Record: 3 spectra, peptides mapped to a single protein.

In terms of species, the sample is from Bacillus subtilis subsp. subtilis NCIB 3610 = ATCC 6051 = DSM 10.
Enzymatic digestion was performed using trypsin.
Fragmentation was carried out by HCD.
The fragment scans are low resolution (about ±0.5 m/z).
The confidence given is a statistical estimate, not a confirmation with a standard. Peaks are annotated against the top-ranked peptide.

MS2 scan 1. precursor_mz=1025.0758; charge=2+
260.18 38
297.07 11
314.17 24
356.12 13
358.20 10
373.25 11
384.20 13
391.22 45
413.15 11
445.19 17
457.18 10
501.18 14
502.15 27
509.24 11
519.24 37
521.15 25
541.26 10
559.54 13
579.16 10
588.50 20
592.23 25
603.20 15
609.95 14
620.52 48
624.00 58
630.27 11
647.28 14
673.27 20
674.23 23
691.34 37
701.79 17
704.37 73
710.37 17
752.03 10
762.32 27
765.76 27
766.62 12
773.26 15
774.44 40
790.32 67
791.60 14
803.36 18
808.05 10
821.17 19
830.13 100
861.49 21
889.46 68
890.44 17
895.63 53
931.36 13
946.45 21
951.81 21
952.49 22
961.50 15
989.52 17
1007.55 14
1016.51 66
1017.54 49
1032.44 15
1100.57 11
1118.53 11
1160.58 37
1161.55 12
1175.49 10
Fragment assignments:
  260.18 y2
  391.22 y3
  519.24 y4
  647.28 y5
  704.37 y6
  803.36 y7
  931.36 y9
  1032.44 y10
  1160.58 y12
  384.20 b4
  521.15 b5
  691.34 b7
  790.32 b8
  889.46 b9
  946.45 b10
  1118.53 b12
  1175.49 b13
  624.00 b14 2+
  830.13 b18 2+
  895.63 b19 2+
  373.25 y3-H2O
  603.20 b6-NH3
  674.23 b7-NH3
  1100.57 b12-H2O
  356.12 a4
  592.23 a6
  861.49 a9
  989.52 a11
  630.27 y5-NH3 or y13 2+
  890.44 b9 13C
  1161.55 y12 13C
Potential peptides:
#1 GRGLHVAVVGATGAVGQQMLK [99%]

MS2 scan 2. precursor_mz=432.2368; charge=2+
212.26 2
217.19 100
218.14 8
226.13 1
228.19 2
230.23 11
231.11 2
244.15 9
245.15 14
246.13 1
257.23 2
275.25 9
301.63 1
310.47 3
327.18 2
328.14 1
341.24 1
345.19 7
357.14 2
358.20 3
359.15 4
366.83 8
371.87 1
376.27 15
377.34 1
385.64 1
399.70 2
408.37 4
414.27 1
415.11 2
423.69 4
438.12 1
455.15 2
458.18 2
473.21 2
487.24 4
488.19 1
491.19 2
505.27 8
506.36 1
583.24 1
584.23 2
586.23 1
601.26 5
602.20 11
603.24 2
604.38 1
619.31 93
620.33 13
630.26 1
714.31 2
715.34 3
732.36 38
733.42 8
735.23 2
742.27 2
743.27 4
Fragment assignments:
  275.25 y2
  376.27 y3
  505.27 y4
  619.31 y5
  732.36 y6
  366.83 y6 2+
  245.15 b2
  358.20 y3-H2O
  487.24 y4-H2O
  244.15 y4-H2O 2+
  601.26 y5-H2O
  602.20 y5-NH3
  714.31 y6-H2O
  715.34 y6-NH3
  217.19 a2
  377.34 y3 13C
  506.36 y4 13C
  603.24 y5-NH3 13C
  620.33 y5 13C
  733.42 y6 13C
Potential peptides:
#1 MINETKK [99%]

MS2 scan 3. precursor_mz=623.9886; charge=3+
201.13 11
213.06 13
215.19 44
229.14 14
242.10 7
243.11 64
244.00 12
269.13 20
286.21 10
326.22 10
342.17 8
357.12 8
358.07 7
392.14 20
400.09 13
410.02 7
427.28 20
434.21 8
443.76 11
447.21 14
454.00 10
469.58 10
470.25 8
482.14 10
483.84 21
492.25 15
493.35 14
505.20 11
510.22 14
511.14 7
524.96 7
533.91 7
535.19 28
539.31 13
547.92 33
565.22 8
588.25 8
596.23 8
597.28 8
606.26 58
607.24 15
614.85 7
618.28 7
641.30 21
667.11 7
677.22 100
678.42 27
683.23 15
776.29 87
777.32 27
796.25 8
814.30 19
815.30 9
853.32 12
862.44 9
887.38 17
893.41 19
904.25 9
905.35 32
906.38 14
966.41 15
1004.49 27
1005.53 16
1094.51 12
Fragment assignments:
  434.21 y3
  535.19 y4
  606.26 y5
  677.22 y6
  776.29 y7
  242.10 b2
  510.22 b4
  641.30 b5
  853.32 b7
  427.28 b7 2+
  966.41 b8
  483.84 b8 2+
  1094.51 b9
  547.92 b9 2+
  597.28 b10 2+
  887.38 y8-NH3
  492.25 b4-H2O
  588.25 y5-H2O or b10-H2O 2+
  607.24 y5 13C
  777.32 y7 13C
Potential peptides:
#1 KIMHMPDLQVAATC(cam)VR [99%]

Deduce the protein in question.
Aspartate-semialdehyde dehydrogenase (asd, Q04797).

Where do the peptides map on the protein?
GRGLHVAVVGATGAVGQQMLK (2-22), MINETKK (222-228), KIMHMPDLQVAATCVR (228-243).

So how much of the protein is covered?
Sequence coverage: 43/346 residues, 12%.